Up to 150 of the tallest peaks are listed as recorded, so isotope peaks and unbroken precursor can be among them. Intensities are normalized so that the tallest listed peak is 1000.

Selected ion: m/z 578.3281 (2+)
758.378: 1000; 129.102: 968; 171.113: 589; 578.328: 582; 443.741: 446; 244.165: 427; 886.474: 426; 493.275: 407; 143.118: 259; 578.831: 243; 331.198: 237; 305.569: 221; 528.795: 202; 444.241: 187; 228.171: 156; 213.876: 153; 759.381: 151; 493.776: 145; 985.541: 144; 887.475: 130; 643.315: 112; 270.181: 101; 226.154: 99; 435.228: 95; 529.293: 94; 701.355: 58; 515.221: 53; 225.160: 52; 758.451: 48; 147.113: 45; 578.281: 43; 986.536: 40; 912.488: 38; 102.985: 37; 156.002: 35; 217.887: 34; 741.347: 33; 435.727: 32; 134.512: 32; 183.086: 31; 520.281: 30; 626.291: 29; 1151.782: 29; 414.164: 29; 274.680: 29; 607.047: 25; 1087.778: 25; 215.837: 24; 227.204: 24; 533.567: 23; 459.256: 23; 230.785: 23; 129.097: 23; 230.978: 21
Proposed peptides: {"VAVKGNQQSPK": "firm"}
Mods: none; Molecular formula: C49H86N16O16; Matched intensity: 86%; Protein: Fibronectin (Fn1, P11276); Residues: 1066-1076; Organism: Mus musculus; Observed mass: 1154.642 Da; Residues the ladder does not order: N6-Q7
Peaks accounted for:
  758.378 y7+
  129.102 y1-H2O+
  171.113 b2+
  578.328 prec++
  443.741 y8++
  244.165 y2+
  886.474 y8+
  493.275 y9++
  143.118 a2+
  578.831 prec++ M+1
  331.198 y3+
  528.795 y10++
  444.241 y8++ M+1
  228.171 int(VK)
  759.381 y7+ M+1
  493.776 y9++ M+1
  985.541 y9+
  887.475 y8+ M+1
  270.181 b3+
  226.154 y2-H2O+
  435.228 y8-NH3++
  529.293 y10++ M+1
  701.355 y6+
  147.113 y1+
  986.536 y9+ M+1
  912.488 b9+
  741.347 y7-NH3+
  435.727 y8-NH3++ M+1
  520.281 y10-NH3++
  459.256 y4+

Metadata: The sample was taken from Mus musculus. Conditions of this sample: treatment: pulsed SILAC heavy lysine diet. Digestion protease: trypsin. Fragment ions were generated by HCD.